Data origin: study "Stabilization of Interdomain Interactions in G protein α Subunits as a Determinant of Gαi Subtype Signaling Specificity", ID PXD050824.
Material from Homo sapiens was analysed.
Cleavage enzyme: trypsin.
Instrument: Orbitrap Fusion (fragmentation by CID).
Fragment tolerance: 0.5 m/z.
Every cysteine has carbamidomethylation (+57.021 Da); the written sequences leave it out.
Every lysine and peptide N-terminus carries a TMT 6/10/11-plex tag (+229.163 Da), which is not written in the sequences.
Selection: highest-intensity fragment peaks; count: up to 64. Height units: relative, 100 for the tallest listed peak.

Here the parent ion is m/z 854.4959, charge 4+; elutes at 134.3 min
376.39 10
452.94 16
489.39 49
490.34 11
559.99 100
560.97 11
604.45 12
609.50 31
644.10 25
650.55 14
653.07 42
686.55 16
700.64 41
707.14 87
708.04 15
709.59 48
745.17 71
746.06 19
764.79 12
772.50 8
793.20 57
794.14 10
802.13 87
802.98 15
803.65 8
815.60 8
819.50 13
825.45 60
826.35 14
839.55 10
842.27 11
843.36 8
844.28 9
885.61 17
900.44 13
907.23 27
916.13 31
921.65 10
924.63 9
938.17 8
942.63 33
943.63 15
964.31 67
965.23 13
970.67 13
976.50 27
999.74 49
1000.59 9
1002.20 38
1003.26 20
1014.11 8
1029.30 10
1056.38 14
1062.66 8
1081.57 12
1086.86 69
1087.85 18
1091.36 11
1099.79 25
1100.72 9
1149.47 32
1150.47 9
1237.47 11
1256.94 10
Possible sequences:
- MKGEVDVSLANVEGDLKGPALDIK (high, 99%)
Elemental formula: C140[13C]16H264N32[15N]4O45S
Error: -2.1 ppm
Intensity explained: 66%
Cleavages seen: 16 of 23
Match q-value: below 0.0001
Precursor neutral mass: 3413.954 Da
Order not shown by the fragments: M1-E4, V5-D6, V12-E13, P19-L21
Ion assignments:
376.39 10 y1
452.94 16 b4++
489.39 49 y2
490.34 11 y2 13C
559.99 100 b6++
560.97 11 ?
604.45 12 y3
609.50 31 b7++
644.10 25 ?
650.55 14 y8++
653.07 42 b8++
686.55 16 ?
700.64 41 ?
707.14 87 y9++
708.04 15 ?
709.59 48 b9++
745.17 71 b10++
746.06 19 ?
764.79 12 y10++
772.50 8 ?
793.20 57 ?
794.14 10 ?
802.13 87 b11++
802.98 15 ?
803.65 8 ?
815.60 8 ?
819.50 13 ?
825.45 60 b17+++
826.35 14 ?
839.55 10 ?
842.27 11 ?
843.36 8 ?
844.28 9 ?
885.61 17 y6
900.44 13 ?
907.23 27 y13++ or b13-H2O++
916.13 31 b13++
921.65 10 ?
924.63 9 y7-H2O
938.17 8 b21+++
942.63 33 y7
943.63 15 y7 13C
964.31 67 y14++
965.23 13 ?
970.67 13 ?
976.50 27 b22+++
999.74 49 y15++
1000.59 9 ?
1002.20 38 b15++
1003.26 20 ?
1014.11 8 b23+++
1029.30 10 ?
1056.38 14 y16++
1062.66 8 ?
1081.57 12 ?
1086.86 69 ?
1087.85 18 ?
1091.36 11 ?
1099.79 25 y17++
1100.72 9 ?
1149.47 32 y18++
1150.47 9 ?
1237.47 11 b17++
1256.94 10 ?